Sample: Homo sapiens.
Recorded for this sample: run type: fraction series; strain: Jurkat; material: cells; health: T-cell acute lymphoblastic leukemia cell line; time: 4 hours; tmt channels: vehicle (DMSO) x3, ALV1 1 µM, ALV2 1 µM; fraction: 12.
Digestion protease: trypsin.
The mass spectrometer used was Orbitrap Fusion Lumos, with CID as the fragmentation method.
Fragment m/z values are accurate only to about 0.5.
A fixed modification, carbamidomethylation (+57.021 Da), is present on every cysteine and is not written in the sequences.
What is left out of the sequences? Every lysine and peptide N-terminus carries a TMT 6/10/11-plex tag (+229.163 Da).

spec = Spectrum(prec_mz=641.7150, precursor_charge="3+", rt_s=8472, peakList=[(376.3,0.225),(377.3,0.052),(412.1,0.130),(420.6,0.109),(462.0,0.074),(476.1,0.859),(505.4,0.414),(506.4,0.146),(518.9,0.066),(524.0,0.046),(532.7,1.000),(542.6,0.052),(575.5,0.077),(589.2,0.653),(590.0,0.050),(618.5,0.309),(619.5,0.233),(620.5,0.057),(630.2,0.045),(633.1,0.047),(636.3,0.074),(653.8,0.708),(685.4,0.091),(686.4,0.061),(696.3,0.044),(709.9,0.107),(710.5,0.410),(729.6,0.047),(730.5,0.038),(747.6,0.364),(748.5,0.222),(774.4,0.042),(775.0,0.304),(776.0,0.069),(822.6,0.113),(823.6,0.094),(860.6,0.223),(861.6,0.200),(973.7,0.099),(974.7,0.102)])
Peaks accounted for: 376.3 (y1 +K) | 505.4 (y2 +E) | 618.5 (y3 +L) | 747.6 (y4 +E) | 860.6 (y5 +L) | 973.7 (y6 +L) | 685.4 (b4) | 822.6 (b5 +H) | 412.1 (b5(2+)) | 476.1 (b6(2+) +Q) | 532.7 (b7(2+) +L) | 589.2 (b8(2+) +L) | 653.8 (b9(2+) +E) | 709.9 (b10(2+) +L) | 729.6 (y4-18) | 542.6 (y7-18(2+)) | 377.3 (y1 iso1) | 506.4 (y2 iso1) | 748.5 (y4 iso1)
Matches: {"NVLEHQLLELEK": "high"}
Chemical formula: C81[13C]8H149N19[15N]2O25
Calculated monoisotopic mass: 1922.1243 Da
Intensity explained: 72%
Bonds covered: 8 of 11
Protein: Centrosome-associated protein CEP250 (CEP250, Q9BV73)
Location: 1522-1533
Order not shown by the fragments: N1-E4